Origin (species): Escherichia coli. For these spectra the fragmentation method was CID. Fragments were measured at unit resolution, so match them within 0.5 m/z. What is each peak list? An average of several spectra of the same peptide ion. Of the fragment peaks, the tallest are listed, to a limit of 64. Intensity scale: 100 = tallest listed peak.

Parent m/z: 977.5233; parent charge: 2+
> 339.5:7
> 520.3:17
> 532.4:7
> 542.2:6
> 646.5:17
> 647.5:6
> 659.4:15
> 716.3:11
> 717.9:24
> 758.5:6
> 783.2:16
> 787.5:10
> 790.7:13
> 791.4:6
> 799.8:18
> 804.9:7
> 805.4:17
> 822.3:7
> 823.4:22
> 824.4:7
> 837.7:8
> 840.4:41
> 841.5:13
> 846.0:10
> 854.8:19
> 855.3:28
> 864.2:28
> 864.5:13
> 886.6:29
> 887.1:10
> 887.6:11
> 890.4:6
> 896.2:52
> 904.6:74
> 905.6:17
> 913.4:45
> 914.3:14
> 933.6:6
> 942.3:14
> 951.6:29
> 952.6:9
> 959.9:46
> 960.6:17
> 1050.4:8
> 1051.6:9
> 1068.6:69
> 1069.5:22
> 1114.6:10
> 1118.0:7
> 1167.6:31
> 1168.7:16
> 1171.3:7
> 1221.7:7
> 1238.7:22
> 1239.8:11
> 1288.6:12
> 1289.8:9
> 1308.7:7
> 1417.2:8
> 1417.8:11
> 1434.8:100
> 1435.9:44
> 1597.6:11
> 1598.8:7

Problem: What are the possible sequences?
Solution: KVEYPVAVVEGHNNATVK (confidence 99%)

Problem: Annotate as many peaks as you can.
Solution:
- b4, 520.3
- y5, 532.4
- y6, 646.5
- y6 13C, 647.5
- b6, 716.3
- y14^2, 717.9
- b7, 787.5
- y15^2, 799.8
- y8-17, 823.4
- y8-17 13C, 824.4
- y8, 840.4
- y8 13C, 841.5
- y16^2, 864.2
- b8, 886.6
- b17^2 or y17-18^2, 904.6
- y17^2, 913.4
- y9-18, 951.6
- y9-18 13C, 952.6
- y10-17, 1051.6
- y10, 1068.6
- y10 13C, 1069.5
- b10, 1114.6
- y11, 1167.6
- y11 13C, 1168.7
- y12-17, 1221.7
- y12, 1238.7
- y12 13C, 1239.8
- b12, 1308.7
- y14-17, 1417.8
- y14, 1434.8
- y14 13C, 1435.9

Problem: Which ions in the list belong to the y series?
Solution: y5, y6, y8, y10, y11, y12, y14, y15, y16 and y17.

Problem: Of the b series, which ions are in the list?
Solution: b4, b6, b7, b8, b10 and b12.

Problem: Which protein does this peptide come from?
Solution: Molybdate-binding protein ModA (modA, P37329), residues 217 to 234.